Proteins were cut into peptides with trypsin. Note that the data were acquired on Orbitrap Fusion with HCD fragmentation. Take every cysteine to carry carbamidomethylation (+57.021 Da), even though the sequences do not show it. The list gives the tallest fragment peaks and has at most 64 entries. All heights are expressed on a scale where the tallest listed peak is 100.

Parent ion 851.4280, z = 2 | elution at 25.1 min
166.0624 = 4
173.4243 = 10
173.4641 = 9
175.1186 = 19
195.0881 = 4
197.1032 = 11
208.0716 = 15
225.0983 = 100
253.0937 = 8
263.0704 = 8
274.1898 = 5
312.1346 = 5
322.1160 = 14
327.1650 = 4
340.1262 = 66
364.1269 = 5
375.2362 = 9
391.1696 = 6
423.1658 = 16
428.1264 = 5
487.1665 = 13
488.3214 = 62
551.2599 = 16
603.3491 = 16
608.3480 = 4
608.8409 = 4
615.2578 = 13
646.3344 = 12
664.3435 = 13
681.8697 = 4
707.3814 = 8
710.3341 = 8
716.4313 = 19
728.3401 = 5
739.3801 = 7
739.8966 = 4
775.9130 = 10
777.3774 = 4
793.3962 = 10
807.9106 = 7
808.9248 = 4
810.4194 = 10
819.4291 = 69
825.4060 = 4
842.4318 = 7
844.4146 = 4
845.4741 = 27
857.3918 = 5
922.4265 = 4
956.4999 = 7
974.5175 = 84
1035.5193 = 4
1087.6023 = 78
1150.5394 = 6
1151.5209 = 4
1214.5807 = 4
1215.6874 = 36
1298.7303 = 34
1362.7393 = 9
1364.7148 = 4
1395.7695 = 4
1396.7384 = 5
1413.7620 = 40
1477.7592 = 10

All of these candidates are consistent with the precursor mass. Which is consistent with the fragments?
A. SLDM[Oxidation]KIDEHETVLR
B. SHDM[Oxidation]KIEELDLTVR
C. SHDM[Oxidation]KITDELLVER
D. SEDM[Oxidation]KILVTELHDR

Option B, SHDM[Oxidation]KIEELDLTVR. The b and y ion matches total 3 for A, 22 for B, 15 for C and 2 for D.

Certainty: confident, 99%
Annotation:
m/z 175.1186: y1
m/z 197.1032: a2
m/z 225.0983: b2
m/z 253.0937: internal HD
m/z 263.0704: internal DM[Oxidation]
m/z 274.1898: y2
m/z 312.1346: a3
m/z 322.1160: b3-H2O
m/z 340.1262: b3
m/z 375.2362: y3
m/z 423.1658: b4-CH4SO
m/z 487.1665: b4
m/z 488.3214: y4
m/z 551.2599: b5-CH4SO
m/z 603.3491: y5
m/z 608.3480: y10^2
m/z 615.2578: b5
m/z 664.3435: b6-CH4SO
m/z 681.8697: y11^2
m/z 707.3814: y12-CH4SO^2
m/z 710.3341: b6-H2O
m/z 716.4313: y6
m/z 728.3401: b6
m/z 739.3801: y12^2
m/z 775.9130: y13-CH4SO^2
m/z 807.9106: y13^2
m/z 819.4291: precursor-CH4SO^2
m/z 842.4318: precursor-H2O^2
m/z 845.4741: y7
m/z 857.3918: b7
m/z 922.4265: b8-CH4SO
m/z 956.4999: y8-H2O
m/z 974.5175: y8
m/z 1035.5193: b9-CH4SO
m/z 1087.6023: y9
m/z 1150.5394: b10-CH4SO
m/z 1215.6874: y10
m/z 1298.7303: y11-CH4SO
m/z 1362.7393: y11
m/z 1413.7620: y12-CH4SO
m/z 1477.7592: y12